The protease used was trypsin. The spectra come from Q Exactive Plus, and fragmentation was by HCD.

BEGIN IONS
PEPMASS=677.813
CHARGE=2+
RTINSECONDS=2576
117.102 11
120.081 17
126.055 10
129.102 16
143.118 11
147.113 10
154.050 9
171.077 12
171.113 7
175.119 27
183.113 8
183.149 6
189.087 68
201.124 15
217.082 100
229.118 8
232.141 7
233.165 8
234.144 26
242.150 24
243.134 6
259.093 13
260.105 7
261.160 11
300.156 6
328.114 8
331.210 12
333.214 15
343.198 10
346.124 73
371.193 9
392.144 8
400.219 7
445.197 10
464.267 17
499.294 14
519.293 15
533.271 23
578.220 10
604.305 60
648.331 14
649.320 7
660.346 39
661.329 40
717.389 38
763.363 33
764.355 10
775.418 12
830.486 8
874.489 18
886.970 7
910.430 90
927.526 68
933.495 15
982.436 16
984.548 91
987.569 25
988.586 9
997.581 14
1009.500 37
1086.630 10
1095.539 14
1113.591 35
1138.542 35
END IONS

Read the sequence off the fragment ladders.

Since the precursor at m/z 677.813 has charge 2+, its neutral mass is 1353.611 Da.

The y ions, taken from the C-terminus, build up from water plus a proton (19.018):
y1 147.113: +128.095 = K
y2 234.144: +87.031 = S
y3 333.214: +99.070 = V
y4 519.293: +186.079 = W
y5 648.331: +129.038 = E
y6 763.363: +115.032 = D
y7 910.430: +147.067 = F
y8 1009.500: +99.070 = V
y9 1138.542: +129.042 = E
Subtracting the last y ion from MH+: 216.08 = possibly D + T, or E + S

b ladder, starting at 1.007 for a proton, read from the N-terminus:
b2 217.082: +216.075 = possibly D + T, or E + S
b3 346.124: +129.042 = E
b4 445.197: +99.073 = V

The steps fix <216.075>EVFDEWVSK, where a mass stands for residues that they leave open.

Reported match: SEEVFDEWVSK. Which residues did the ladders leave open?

SE weighs 216.075, for the gap of 216.075.
Whole peptide: calculated 1353.609 Da, measured 1353.611.

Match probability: 99%
Ions assigned: 217.082 [b_2], 910.430 [y_7], 346.124 [b_3], 189.087 [a_2], 1009.500 [y_8], 1138.542 [y_9], 763.363 [y_6], 234.144 [y_2], 120.081 [imm. F], 129.102 [y_1-H2O], 333.214 [y_3], 519.293 [y_4], 648.331 [y_5], 445.197 [b_4], 147.113 [y_1], 578.220 [FDEW internal], 392.144 [FDE internal], 328.114 [b_3-H2O]